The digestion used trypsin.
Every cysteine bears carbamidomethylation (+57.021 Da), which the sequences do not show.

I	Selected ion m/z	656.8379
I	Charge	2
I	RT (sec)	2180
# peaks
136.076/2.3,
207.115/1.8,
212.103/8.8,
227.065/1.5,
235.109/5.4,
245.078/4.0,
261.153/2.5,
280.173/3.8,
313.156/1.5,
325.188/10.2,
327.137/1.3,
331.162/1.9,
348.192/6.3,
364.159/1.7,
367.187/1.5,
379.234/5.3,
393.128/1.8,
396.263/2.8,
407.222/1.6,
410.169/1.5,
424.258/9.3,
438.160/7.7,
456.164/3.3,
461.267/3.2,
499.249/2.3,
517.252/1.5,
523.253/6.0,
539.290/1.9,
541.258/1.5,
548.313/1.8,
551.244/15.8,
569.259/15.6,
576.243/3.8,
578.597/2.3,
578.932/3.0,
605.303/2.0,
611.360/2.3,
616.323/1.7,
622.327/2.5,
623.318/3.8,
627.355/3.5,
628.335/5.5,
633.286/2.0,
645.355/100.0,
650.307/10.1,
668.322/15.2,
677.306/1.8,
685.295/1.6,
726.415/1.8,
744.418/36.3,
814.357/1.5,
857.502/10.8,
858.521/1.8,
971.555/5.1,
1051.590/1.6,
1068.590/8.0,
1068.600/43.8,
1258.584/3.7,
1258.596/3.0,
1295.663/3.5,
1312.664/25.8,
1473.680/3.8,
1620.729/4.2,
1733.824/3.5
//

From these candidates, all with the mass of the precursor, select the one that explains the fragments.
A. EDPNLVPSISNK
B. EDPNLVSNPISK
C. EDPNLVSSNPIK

Pick A, EDPNLVPSISNK.

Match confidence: confident
Explained peaks:
m/z 645.355: y6
m/z 1068.600: y10
m/z 744.418: y7
m/z 1312.664: parent
m/z 551.244: b5-H2O
m/z 569.259: b5
m/z 668.322: b6
m/z 857.502: y8
m/z 325.188: int PNL
m/z 650.307: b6-H2O
m/z 424.258: int PNLV
m/z 212.103: int PN
m/z 438.160: b4-H2O
m/z 348.192: y3
m/z 628.335: y6-NH3
m/z 971.555: y9
m/z 245.078: b2
m/z 627.355: y6-H2O
m/z 456.164: b4
m/z 461.267: y4
m/z 261.153: y2
m/z 499.249: int PSISN
m/z 331.162: y3-NH3
m/z 548.313: y5
m/z 726.415: y7-H2O
m/z 1051.590: y10-NH3
m/z 227.065: b2-H2O
m/z 541.258: a5